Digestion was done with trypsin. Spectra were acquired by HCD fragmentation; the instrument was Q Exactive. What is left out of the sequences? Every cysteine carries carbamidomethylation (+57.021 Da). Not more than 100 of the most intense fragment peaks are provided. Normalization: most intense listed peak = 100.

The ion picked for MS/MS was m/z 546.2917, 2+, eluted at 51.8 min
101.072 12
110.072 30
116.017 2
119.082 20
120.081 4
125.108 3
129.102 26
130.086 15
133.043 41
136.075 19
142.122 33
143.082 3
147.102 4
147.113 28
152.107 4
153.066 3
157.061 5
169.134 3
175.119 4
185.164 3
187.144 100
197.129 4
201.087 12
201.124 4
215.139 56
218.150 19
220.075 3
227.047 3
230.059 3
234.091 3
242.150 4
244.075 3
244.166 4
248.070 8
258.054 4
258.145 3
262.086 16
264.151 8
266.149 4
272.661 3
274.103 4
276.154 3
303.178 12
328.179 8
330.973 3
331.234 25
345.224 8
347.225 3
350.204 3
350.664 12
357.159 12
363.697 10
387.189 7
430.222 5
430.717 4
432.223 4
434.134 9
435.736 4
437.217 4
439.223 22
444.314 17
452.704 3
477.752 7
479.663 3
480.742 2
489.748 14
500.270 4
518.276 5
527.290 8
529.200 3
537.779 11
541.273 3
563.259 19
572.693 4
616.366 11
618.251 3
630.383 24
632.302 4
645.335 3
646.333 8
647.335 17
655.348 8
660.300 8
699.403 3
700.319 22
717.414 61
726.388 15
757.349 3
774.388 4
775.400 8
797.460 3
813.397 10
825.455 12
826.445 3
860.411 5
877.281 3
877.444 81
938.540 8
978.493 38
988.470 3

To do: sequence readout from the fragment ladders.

From precursor m/z 546.2917 and charge 2+, the neutral mass comes to 1090.569 Da.

y series, read from the C-terminus, beginning at water plus a proton (19.018):
y1 147.113: +128.095 = K
y2 218.150: +71.037 = A
y3 331.234: +113.084 = L/I
y4 444.314: +113.080 = L/I
y(n) 630.383: +186.069 = perhaps W, or A + D, or E + G (order unknown)
y(n) 717.414: +87.031 = S
y(n) 877.444: +160.030 = C(+57.02)
y(n) 978.493: +101.049 = T
Intact peptide (MH+) less the final y ion: 113.08 = L/I

These singly charged ions give only part of the sequence: LTCS[gap 186.069]LLAK. I and L are not distinguished.

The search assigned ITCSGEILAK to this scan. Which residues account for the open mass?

GE weighs 186.064, for the gap of 186.069.
The whole peptide comes to 1090.569 Da, against 1090.569 measured.

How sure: 99%
Explained peaks:
187.144 → a2
877.444 → y8
717.414 → y7
215.139 → b2
133.043 → C(cam) immonium
978.493 → y9
147.113 → y1
129.102 → y1-H2O
331.234 → y3
630.383 → y6
439.223 → y8++
218.150 → y2
444.314 → y4
262.086 → TC internal
130.086 → y1-NH3
489.748 → y9++
357.159 → b3-H2O
537.779 → parent-NH3++
434.134 → CSGE internal
248.070 → CS internal
387.189 → SGEI internal
860.411 → y8-NH3
430.222 → y8-H2O++
197.129 → b2-H2O
201.124 → y2-NH3
274.103 → SGE internal
430.717 → y8-NH3++
244.075 → TC-H2O internal
220.075 → CS-CO internal
350.204 → y7-H2O++
230.059 → CS-H2O internal
699.403 → y7-H2O
234.091 → TC-CO internal
480.742 → y9-H2O++